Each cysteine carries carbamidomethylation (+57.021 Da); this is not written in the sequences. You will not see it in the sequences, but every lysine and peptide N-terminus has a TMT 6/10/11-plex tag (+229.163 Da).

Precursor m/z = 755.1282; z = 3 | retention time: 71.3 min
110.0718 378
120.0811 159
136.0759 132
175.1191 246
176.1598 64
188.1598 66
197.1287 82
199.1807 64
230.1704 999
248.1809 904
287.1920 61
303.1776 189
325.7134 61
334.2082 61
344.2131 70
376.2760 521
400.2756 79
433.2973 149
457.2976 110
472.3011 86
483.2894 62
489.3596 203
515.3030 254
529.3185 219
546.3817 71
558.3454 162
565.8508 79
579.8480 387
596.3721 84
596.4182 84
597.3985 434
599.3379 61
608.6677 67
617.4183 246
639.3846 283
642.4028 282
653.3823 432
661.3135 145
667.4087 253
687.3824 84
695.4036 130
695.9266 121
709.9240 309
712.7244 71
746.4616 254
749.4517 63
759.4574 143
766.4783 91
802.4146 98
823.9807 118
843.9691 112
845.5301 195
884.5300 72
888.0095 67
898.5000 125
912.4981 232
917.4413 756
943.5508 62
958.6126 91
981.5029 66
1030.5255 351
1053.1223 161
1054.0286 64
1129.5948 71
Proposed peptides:
1. GIDKATNFLVEQIK (confidence 0.99)
Modifications: only the fixed ones
Molecular formula: C95[13C]12H178N21[15N]3O28
Mass error: +3.2 ppm
Share of listed intensity explained: 38%
Cleavages seen: 11 of 13
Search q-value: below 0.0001
Residues the ladder does not order: K4-A5, T6-N7
Assignments:
| m/z | ion |
|---|---|
| 230.1704 | cleaved tag |
| 376.2760 | y1 |
| 653.3823 | b8 2+ |
| 579.8480 | b7 2+ |
| 709.9240 | b9 2+ |
| 746.4616 | y4 |
| 515.3030 | b3 |
| 617.4183 | y3 |
| 489.3596 | y2 |
| 845.5301 | y5 |
| 120.0811 | imm(F) |
| 759.4574 | b10 2+ |
| 823.9807 | b11 2+ |
| 958.6126 | y6 |
| 472.3011 | b5 2+ |
| 400.2756 | b2 |
| 888.0095 | b12 2+ |
| 749.4517 | precursor-NH3 3+ |
| 287.1920 | b1 |

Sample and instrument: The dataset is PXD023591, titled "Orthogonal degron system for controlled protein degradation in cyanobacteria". Sample source (organism): Synechococcus elongatus PCC 7942 = FACHB-805. Peptides were generated by digestion with trypsin.